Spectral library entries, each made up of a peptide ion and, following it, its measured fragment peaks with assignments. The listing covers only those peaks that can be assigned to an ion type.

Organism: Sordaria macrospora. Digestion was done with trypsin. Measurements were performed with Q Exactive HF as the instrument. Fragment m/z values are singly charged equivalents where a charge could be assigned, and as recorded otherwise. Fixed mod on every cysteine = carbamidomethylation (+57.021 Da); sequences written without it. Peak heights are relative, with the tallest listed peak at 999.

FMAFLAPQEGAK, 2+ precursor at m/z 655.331
101.072 194 immonium Q
102.055 70 immonium E
104.053 121 immonium M
120.081 999 immonium F
129.103 250 y1-18
130.086 233 y1-17
147.114 266 y1
157.134 211 internal LA-28
185.130 130 internal LA
191.118 280 internal AF-28
201.123 66 y2-17
219.113 174 internal AF
226.120 82 internal PQ
233.165 78 internal FL-28
251.122 656 a2
261.160 71 internal FL
275.173 47 y3
279.117 458 b2
332.196 71 internal AFL
350.153 312 b3
404.219 57 y4
629.328 609 y6
700.366 379 y7
813.445 207 y8
960.507 53 y9
1031.554 131 y10
Confidence: 99%